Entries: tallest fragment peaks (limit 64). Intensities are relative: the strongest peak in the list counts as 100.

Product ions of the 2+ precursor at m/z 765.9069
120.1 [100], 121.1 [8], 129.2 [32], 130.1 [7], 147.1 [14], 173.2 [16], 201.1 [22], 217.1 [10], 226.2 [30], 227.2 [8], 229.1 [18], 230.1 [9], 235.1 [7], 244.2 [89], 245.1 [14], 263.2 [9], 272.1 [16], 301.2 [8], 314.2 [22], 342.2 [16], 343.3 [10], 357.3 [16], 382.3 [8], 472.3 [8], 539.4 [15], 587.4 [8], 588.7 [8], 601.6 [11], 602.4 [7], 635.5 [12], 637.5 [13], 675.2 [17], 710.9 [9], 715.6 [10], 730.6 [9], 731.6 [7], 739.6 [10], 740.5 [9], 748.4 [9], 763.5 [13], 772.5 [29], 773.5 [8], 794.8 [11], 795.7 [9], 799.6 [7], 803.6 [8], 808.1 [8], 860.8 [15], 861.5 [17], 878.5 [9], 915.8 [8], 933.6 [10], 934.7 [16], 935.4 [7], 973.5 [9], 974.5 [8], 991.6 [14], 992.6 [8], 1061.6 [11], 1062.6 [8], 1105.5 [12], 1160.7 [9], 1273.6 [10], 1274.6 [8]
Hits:
1. EAAVVDM(+15.99)VLETLPK (98%)
Modifications: oxidation on M7 | Monoisotopic mass: 1529.8011 Da | Mass error: -1.2 ppm | Bond coverage: 8 of 13 | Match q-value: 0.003 | Neutral mass: 1529.799 Da | Order not fixed by the main ion series: E1-A2, D6-M7, V8-L9, E10-T11, L12-P13
What each peak is: 147.1 [y1 +K], 357.3 [y3 +LP], 587.4 [y5 +ET], 799.6 [y7 +VL], 1061.6 [y9 +DM(+15.99)], 1160.7 [y10 +V], 201.1 [b2 +EA], 272.1 [b3 +A], 129.2 [y1-H2O], 226.2 [y2-H2O], 173.2 [a2], 244.2 [y2 or a3], 1062.6 [y9 isotope]

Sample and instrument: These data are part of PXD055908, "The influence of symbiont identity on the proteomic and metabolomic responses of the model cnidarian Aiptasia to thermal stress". Taxon: Exaiptasia diaphana. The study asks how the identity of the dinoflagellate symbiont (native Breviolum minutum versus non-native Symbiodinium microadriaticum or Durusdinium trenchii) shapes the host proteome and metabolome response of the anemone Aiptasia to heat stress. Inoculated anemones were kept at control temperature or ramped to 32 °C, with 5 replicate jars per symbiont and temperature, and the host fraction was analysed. Sample conditions: material: host tissue fraction (symbionts removed). Proteins were subjected to digestion with trypsin. Mass spectrometer: Orbitrap Fusion Lumos. Fragmentation method: HCD. Low-resolution MS/MS; allow 0.5 m/z on fragment masses.